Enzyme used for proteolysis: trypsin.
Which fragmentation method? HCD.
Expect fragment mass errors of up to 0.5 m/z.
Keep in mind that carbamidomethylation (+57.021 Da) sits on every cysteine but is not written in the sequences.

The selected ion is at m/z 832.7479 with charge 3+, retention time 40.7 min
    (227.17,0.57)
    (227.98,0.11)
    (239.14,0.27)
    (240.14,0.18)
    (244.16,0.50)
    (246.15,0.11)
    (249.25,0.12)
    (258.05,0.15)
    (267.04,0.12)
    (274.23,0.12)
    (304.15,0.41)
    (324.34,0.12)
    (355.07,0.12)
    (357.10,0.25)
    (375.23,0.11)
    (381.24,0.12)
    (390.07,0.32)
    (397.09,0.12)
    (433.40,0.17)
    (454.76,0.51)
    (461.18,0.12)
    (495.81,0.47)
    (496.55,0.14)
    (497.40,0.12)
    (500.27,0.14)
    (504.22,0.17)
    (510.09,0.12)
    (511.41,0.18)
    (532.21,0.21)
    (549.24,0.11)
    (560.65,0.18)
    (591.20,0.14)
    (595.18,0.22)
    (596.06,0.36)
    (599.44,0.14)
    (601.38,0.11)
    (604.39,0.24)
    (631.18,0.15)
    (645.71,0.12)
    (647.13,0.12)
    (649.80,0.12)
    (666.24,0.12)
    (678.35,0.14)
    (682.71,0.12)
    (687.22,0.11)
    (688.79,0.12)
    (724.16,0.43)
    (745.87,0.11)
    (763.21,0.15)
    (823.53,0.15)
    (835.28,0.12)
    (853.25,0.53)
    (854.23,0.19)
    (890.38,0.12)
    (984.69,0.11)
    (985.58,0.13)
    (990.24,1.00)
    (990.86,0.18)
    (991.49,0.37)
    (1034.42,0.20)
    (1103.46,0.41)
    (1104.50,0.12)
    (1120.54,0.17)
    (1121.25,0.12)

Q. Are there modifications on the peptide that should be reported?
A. No modifications to list.

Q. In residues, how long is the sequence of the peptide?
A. Residues: 20.

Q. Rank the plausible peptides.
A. KQGLTHQDIVSWIHEQYEER
Estimated confidence: near certain
Next best: nothing close

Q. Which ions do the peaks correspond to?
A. 239.14 -> b2-18, 304.15 -> y2, 454.76 -> b8^2, 495.81 -> y7^2, 511.41 -> b9^2, 560.65 -> b10^2, 596.06 -> y4, 604.39 -> b11^2, 724.16 -> y5, 835.28 -> y6-18, 853.25 -> y6, 854.23 -> y6 13C, 890.38 -> b8-18, 990.24 -> y7, 1103.46 -> y8, 1104.50 -> y8 13C, 1120.54 -> b10 or y18^2